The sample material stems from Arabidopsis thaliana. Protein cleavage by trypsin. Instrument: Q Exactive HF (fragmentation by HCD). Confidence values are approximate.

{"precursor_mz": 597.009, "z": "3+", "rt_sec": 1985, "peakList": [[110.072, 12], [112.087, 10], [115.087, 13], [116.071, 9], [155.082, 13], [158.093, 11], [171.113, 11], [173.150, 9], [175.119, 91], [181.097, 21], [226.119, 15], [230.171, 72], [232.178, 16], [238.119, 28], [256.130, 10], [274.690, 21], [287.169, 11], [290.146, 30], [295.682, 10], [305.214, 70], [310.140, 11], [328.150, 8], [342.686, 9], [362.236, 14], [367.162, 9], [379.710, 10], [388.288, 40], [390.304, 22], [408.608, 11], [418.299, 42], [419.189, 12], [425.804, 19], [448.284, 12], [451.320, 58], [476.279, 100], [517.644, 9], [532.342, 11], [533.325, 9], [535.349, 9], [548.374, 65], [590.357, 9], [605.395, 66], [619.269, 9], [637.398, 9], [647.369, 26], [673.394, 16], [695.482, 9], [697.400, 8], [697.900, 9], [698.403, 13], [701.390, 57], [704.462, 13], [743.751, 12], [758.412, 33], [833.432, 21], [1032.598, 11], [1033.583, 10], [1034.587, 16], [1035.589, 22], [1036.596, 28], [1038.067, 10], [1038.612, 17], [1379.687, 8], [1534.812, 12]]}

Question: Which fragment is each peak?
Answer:
ion	m/z
y1	451.320
y2	548.374
y2++	274.690
y3	605.395
y4	704.462
b1	362.236
b2	476.279
b4	701.390
b5	758.412
a2	448.284
a4	673.394
internal GPT-H2O	238.119
internal GPT	256.130
internal PTE-H2O	310.140
internal PTE	328.150
intact tag	305.214

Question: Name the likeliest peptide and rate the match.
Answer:
  (tmtpro)-GNPQGPTEVGPK(tmtpro) [confident, 99%]

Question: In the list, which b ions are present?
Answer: b1, b2, b4 and b5.

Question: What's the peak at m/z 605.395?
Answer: The peak at m/z 605.395 is the ion y3, which here means the last 3 residues (GPK), charge 1+.

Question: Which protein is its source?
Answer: (thale cress) hypothetical protein (AT9943_LOCUS18664, A0A7G2F6T4), residues 312 to 323; the same sequence is also encoded elsewhere (other genes: 4).